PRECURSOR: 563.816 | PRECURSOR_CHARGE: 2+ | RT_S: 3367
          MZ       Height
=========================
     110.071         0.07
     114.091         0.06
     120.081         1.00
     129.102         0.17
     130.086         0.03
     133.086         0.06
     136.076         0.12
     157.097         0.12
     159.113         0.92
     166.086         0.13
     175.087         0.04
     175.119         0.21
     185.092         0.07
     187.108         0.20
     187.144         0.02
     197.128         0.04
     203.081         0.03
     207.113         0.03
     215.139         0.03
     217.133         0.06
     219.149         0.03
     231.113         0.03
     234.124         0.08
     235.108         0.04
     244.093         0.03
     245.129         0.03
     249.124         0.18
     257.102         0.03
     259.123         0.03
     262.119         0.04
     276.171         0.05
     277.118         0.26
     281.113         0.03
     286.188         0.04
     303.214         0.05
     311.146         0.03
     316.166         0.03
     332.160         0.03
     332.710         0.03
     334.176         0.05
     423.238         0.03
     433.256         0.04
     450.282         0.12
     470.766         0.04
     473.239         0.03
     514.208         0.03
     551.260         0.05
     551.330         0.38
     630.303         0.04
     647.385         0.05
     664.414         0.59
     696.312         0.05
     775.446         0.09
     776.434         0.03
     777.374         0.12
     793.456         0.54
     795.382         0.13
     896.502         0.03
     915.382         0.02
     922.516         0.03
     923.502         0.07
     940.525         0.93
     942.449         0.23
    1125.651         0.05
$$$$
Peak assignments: 120.08 [imm F]; 159.11 [a2+]; 175.12 [y1+]; 187.11 [b2+]; 187.14 [int(LT-CO)]; 197.13 [int(LT-H2O)]; 215.14 [int(LT)]; 231.11 [int(TF-H2O)]; 249.12 [int(TF)]; 276.17 [y4++]; 277.12 [int(FE)]; 286.19 [y2-NH3+]; 303.21 [y2+]; 316.17 [b3-H2O+]; 332.71 [y5++]; 334.18 [b3+]; 433.26 [y3-NH3+]; 450.28 [y3+]; 470.77 [y7++]; 551.33 [y4+]; 647.39 [y5-NH3+]; 664.41 [y5+]; 775.45 [y6-H2O+]; 776.43 [y6-NH3+]; 793.46 [y6+]; 922.52 [y7-H2O+]; 923.50 [y7-NH3+]; 940.53 [y7+]
Peptide: SVFELTFKR - high
PTMs: none | Molecular formula: C53H83N13O14 | Protein: Vacuolar protein sorting-associated protein 8 homolog (VPS8, Q8N3P4) | Taxon: Homo sapiens | Neutral mass: 1125.617 Da

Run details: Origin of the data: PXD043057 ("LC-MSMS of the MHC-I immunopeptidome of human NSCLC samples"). Sampled organism(s): Homo sapiens. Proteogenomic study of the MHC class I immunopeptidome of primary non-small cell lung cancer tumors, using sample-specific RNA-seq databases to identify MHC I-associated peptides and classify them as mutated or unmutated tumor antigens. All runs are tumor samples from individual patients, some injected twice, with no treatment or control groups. Experimental condition: material: lung tumor tissue; clinical group: non-small cell lung carcinoma; extract: MHC class I immunoprecipitation (W6/32), eluted peptides. Prep note: protease digestion skipped. The measurements were made on orbitrap.